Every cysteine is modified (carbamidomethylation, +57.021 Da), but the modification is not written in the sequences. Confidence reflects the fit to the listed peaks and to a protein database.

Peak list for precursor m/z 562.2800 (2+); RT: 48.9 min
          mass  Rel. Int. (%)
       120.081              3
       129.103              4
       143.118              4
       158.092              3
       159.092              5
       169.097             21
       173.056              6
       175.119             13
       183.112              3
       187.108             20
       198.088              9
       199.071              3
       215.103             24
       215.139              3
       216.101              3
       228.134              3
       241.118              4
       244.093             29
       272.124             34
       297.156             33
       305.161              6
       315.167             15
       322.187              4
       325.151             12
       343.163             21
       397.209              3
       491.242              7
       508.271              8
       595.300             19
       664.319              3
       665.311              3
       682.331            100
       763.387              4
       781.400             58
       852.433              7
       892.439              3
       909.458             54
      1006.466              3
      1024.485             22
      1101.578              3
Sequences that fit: {"VDGAVSSWFR": 0.99}
Modified residues: none
Calculated monoisotopic mass: 1122.5458 Da
Precursor mass error: -0.3 ppm
Bonds covered: 9 of 9
Protein: GPI ethanolamine phosphate transferase 3, catalytic subunit (PIGO, Q8TEQ8)
Protein positions: 1072-1081
Taxon: Homo sapiens
Stretches of unproven order: none
Peak identities: 175.119 -> y1+ | 322.187 -> y2+ | 508.271 -> y3+ | 595.300 -> y4+ | 682.331 -> y5+ | 781.400 -> y6+ | 852.433 -> y7+ | 909.458 -> y8+ | 1024.485 -> y9+ | 215.103 -> b2+ | 272.124 -> b3+ | 343.163 -> b4+ | 158.092 -> y1-NH3+ | 305.161 -> y2-NH3+ | 491.242 -> y3-NH3+ | 664.319 -> y5-H2O+ | 665.311 -> y5-NH3+ | 763.387 -> y6-H2O+ | 892.439 -> y8-NH3+ | 1006.466 -> y9-H2O+ | 325.151 -> b4-H2O+ | 187.108 -> a2+ | 315.167 -> a4+ | 173.056 -> internal DG | 228.134 -> internal GAV | 244.093 -> internal DGA | 120.081 -> imm(F) | 159.092 -> imm(W)

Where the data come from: Origin (species): Homo sapiens. Peptides were generated by digestion with trypsin. Frag. method: HCD.